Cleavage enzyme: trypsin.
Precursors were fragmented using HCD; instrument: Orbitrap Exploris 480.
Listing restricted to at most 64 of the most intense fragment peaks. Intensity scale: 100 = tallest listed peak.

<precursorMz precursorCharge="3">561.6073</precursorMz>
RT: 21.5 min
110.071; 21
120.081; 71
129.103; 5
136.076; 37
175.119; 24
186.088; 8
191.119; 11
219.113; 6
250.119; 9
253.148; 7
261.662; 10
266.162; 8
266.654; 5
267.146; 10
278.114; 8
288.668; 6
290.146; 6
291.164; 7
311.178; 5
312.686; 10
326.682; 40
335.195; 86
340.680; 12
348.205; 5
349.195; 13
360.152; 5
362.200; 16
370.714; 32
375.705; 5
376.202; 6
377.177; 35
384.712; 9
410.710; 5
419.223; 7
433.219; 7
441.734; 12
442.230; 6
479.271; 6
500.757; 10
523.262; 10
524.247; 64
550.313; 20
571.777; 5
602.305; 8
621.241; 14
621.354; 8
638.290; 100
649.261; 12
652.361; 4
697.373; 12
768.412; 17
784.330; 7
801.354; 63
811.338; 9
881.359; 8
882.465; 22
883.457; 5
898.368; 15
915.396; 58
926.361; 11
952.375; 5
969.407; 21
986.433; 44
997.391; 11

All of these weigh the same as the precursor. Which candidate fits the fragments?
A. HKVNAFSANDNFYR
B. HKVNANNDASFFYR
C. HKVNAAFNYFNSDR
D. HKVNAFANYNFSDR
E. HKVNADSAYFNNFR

Choose D, HKVNAFANYNFSDR. Matched b and y ions: 7 for A, 4 for B, 16 for C, 18 for D and 4 for E.

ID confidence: almost certain
Assigned peaks: 110.071 = imm(H); 120.081 = imm(F); 136.076 = imm(Y); 175.119 = y1; 186.088 = internal NA; 191.119 = internal AF-CO; 219.113 = internal AF; 250.119 = internal NY-CO; 266.162 = b2; 266.654 = b5-H2O++; 267.146 = b5-NH3++; 278.114 = internal NY; 290.146 = y2; 340.680 = b6-NH3++; 348.205 = b3-NH3; 349.195 = b6++; 360.152 = y3-NH3; 375.705 = b7-H2O++; 376.202 = b7-NH3++; 377.177 = y3; 384.712 = b7++; 433.219 = b8-NH3++; 441.734 = b8++; 479.271 = b4; 523.262 = b9++; 524.247 = y4; 550.313 = b5; 571.777 = b10-NH3++; 638.290 = y5; 697.373 = b6; 768.412 = b7; 784.330 = y6-NH3; 801.354 = y6; 882.465 = b8; 898.368 = y7-NH3; 915.396 = y7; 969.407 = y8-NH3; 986.433 = y8